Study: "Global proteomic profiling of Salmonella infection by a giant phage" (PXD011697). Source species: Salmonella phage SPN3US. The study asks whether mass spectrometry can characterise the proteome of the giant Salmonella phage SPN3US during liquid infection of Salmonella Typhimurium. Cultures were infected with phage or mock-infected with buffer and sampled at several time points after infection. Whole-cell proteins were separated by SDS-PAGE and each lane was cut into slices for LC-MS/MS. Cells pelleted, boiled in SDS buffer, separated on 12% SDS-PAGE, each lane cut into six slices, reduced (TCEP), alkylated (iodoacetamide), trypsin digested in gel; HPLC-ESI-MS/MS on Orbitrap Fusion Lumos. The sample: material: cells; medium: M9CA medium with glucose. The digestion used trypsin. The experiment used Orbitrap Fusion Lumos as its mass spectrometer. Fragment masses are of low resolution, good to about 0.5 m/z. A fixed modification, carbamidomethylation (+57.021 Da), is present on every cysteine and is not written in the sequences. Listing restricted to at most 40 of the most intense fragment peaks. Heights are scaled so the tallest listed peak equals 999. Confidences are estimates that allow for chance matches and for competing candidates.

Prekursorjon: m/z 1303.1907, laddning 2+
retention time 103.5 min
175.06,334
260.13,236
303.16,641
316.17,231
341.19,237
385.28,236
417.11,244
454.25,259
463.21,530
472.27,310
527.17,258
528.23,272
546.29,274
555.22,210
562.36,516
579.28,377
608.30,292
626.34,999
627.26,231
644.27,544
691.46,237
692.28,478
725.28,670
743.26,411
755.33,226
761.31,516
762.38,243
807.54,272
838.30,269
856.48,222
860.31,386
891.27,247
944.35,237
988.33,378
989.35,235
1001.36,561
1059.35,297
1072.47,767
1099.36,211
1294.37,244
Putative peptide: TGTVLTAVLQDYGTLAGHDIYIAGR, 0.99
Mods: none
Molecular formula: C116H185N31O37
Monoisotopic mass: 2604.3548 Da
Precursor mass error: +4.6 ppm
Observed mass: 2604.367 Da
Identified fragments: 175.06 (y(1)), 260.13 (b(3)), 303.16 (y(3)), 341.19 (b(4)-H2O), 454.25 (b(5)-H2O), 472.27 (b(5)), 555.22 (b(6)-H2O), 579.28 (y(5)), 626.34 (b(7)-H2O), 627.26 (b(7)-H2O 13C), 644.27 (b(7)), 692.28 (y(6)), 725.28 (b(8)-H2O), 743.26 (b(8)), 807.54 (y(7)), 838.30 (b(9)-H2O), 856.48 (b(9)), 944.35 (y(8)), 1001.36 (y(9)), 1072.47 (y(10)), 1099.36 (b(11)), 1294.37 (precursor-H2O++)